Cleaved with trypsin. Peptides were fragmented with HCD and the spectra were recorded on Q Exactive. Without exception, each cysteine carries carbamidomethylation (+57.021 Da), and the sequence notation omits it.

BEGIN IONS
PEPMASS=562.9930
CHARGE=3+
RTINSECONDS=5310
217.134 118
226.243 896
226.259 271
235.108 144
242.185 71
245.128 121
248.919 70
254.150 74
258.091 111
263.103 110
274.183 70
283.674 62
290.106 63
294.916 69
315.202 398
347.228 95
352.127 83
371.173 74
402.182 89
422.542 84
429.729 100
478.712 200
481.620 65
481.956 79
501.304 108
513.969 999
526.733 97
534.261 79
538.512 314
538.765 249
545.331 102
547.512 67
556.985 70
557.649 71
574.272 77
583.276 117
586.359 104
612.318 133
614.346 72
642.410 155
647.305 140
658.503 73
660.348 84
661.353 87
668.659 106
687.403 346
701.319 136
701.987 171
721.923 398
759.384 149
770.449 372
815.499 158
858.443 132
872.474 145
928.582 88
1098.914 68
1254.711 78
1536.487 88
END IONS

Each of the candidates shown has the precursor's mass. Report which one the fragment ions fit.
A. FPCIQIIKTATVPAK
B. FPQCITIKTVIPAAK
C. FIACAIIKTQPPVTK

A, i.e. FPCIQIIKTATVPAK. How many b and y ions match? 10 for A, 3 for B and 2 for C.

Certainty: near certain
Matched peaks: [(315.20, "y3"), (586.36, "y6"), (687.40, "y7"), (815.50, "y8"), (928.58, "y9"), (721.92, "y13 2+"), (481.62, "y13 3+"), (770.45, "y14 2+"), (513.97, "y14 3+"), (245.13, "b2"), (759.38, "b6"), (872.47, "b7"), (217.13, "a2"), (556.99, "precursor-H2O 3+"), (371.17, "internal PCI"), (402.18, "internal CIQ"), (612.32, "internal PCIQI"), (481.96, "y13 3+ M+1")]